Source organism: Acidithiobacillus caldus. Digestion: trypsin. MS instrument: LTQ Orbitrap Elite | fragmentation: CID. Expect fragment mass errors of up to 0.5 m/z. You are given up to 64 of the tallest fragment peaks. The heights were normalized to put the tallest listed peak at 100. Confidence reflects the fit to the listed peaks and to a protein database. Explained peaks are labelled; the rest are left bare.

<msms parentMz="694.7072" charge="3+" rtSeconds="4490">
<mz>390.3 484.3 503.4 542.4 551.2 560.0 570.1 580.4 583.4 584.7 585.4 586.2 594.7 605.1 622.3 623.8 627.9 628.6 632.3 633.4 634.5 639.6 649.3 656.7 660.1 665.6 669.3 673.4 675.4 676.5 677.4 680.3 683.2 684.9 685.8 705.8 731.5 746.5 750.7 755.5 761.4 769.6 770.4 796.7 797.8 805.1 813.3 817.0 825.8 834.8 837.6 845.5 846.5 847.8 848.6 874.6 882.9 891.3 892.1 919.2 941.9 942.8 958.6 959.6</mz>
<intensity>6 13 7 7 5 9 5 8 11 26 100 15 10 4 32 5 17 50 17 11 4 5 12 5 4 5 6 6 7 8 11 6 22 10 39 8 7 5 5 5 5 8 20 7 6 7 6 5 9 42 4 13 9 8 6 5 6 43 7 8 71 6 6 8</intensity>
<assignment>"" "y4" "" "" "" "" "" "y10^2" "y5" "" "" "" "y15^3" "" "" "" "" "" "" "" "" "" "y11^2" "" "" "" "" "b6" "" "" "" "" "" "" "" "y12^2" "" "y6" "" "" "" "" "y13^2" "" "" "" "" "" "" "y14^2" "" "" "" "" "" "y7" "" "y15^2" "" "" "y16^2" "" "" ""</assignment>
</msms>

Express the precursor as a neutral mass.
Computed: 2081.100 Da. Method: (m/z − 1.00728) × 3.

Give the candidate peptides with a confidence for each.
{"SLTLEEIHTLAQYVTHAR": "99%"}

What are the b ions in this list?
b6.